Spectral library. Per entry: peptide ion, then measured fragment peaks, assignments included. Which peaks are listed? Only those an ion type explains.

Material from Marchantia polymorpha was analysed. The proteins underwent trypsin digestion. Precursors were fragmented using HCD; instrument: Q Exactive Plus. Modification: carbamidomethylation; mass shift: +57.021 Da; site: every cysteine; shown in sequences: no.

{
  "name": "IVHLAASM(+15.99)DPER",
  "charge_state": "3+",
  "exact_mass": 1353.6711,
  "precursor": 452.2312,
  "peak_mz": [102.055, 110.071, 112.087, 141.066, 157.133, 159.077, 175.118, 185.128, 185.164, 201.110, 237.134, 251.150, 304.162, 322.186, 350.216, 393.224, 401.214, 463.301, 516.240, 534.336, 605.374, 674.393],
  "i": [8, 38, 4, 7, 9, 4, 44, 8, 17, 15, 8, 14, 6, 6, 23, 6, 100, 10, 28, 12, 9, 18],
  "assignment": ["E immonium", "H immonium", "R-NH3 immonium", "AS-H2O internal", "LA-CO internal", "AS internal", "y1", "LA internal", "a2", "y3++", "VH internal", "HL internal", "y2", "HLA internal", "b3", "HLAA internal", "y3", "b4", "y4", "b5", "b6", "b7-H2O"]
}
How sure: firm, 99%

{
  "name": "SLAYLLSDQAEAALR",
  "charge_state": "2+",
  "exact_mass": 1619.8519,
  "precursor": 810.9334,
  "peak_mz": [136.073, 235.107, 249.159, 254.149, 272.160, 277.154, 288.203, 314.207, 348.190, 359.238, 407.228, 417.212, 430.277, 435.223, 461.275, 520.312, 530.297, 548.306, 559.319, 630.356, 643.385, 661.392, 741.384, 758.414, 873.442, 942.465, 960.472, 1055.545, 1073.557, 1186.641, 1349.705, 1420.735],
  "i": [18, 12, 6, 3, 55, 8, 7, 3, 14, 7, 15, 19, 11, 26, 4, 9, 16, 13, 10, 11, 4, 4, 3, 18, 27, 4, 100, 3, 90, 42, 15, 9],
  "assignment": ["Y immonium", "AY internal", "YL-CO internal", "b3-H2O", "b3", "YL internal", "y2", "LLS internal", "LAY internal", "y3", "a4", "b4-H2O", "y4", "b4", "LAYL internal", "a5", "b5-H2O", "b5", "y5", "y6", "b6-H2O", "b6", "y7-NH3", "y7", "y8", "y9-H2O", "y9", "y10-H2O", "y10", "y11", "y12", "y13"]
}
How sure: firm, 99%

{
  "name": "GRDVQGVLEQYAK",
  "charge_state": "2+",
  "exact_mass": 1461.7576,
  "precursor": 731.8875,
  "peak_mz": [101.071, 101.108, 129.102, 130.086, 136.076, 147.113, 201.123, 218.150, 381.215, 477.756, 492.244, 712.374, 723.365, 825.452, 954.492, 1082.558, 1245.621, 1316.659],
  "i": [21, 9, 100, 19, 36, 52, 15, 30, 20, 9, 14, 23, 20, 13, 23, 32, 19, 23],
  "assignment": ["Q immonium", "K immonium", "y1-H2O", "y1-NH3", "Y immonium", "y1", "y2-NH3", "y2", "y3", "b9++", "y4-NH3", "b7", "p-NH3++", "b8", "b9", "b10", "b11", "b12"]
}
How sure: firm, 99%